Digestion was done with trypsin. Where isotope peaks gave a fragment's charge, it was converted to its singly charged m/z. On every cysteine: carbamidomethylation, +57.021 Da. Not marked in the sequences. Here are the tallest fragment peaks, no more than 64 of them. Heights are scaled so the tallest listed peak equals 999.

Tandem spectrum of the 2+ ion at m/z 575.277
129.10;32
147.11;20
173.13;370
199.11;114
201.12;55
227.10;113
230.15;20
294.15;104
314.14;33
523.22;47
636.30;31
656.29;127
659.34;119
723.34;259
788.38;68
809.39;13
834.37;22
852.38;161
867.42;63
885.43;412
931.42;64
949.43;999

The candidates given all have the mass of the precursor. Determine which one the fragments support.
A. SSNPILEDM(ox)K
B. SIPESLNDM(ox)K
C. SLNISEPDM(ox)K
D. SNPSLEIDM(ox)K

Selected: B, SIPESLNDM(ox)K. The matched b and y ions number 2 for A, 8 for B, 4 for C and 2 for D.

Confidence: almost certain, 99%
Peak assignments:
m/z 949.43: y8
m/z 885.43: y8-CH4SO
m/z 173.13: a2
m/z 723.34: y6
m/z 852.38: y7
m/z 656.29: internal-PESLND
m/z 659.34: y6-CH4SO
m/z 199.11: internal-PE-CO
m/z 227.10: internal-PE
m/z 294.15: y2
m/z 788.38: y7-CH4SO
m/z 931.42: y8-H2O
m/z 201.12: b2
m/z 523.22: y4
m/z 314.14: internal-PES
m/z 129.10: y1-H2O
m/z 636.30: y5
m/z 834.37: y7-H2O
m/z 147.11: y1
m/z 230.15: y2-CH4SO